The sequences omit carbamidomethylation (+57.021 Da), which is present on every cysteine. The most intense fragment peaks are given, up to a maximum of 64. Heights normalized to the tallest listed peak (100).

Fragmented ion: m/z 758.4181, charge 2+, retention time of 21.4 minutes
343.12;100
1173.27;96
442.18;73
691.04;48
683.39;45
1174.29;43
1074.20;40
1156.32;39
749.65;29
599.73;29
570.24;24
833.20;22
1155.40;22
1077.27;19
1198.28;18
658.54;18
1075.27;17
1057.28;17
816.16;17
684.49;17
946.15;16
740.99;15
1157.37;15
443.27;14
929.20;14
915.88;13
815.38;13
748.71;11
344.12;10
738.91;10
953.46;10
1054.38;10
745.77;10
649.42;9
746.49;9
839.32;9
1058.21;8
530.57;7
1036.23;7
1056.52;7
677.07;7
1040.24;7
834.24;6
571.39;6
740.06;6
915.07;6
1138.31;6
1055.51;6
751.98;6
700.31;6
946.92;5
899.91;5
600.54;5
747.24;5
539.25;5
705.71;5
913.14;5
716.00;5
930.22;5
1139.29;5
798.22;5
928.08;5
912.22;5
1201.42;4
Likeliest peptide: SLNFTNGVLQVPAR
Reliability: 99%
Modifications: none; Calculated monoisotopic mass: 1514.8205 Da; Cleavages seen: 9 of 13
Fragment annotation: y3 (343.12), y4 (442.18), y4 isotope (443.27), y5 (570.24), y5 isotope (571.39), y12++ (658.54), b6 (677.07), y6 (683.39), y6 isotope (684.49), b8-H2O (815.38), b8-NH3 (816.16), b8 (833.20), b8 isotope (834.24), y8 (839.32), b9-NH3 (929.20), b9-NH3 isotope (930.22), b9 (946.15), y9 (953.46), y10 (1054.38), y10 isotope (1055.51), b10-H2O (1056.52), b10-NH3 (1057.28), b10-NH3 isotope (1058.21), b10 (1074.20), b10 isotope (1075.27), b11-H2O (1155.40), b11 (1173.27), b11 isotope (1174.29), y11 (1201.42)

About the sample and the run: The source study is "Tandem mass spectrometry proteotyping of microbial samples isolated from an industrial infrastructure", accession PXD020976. Protein digestion was performed with trypsin. Measurements were performed with LTQ Orbitrap as the instrument. Fragment m/z values are accurate only to about 0.5.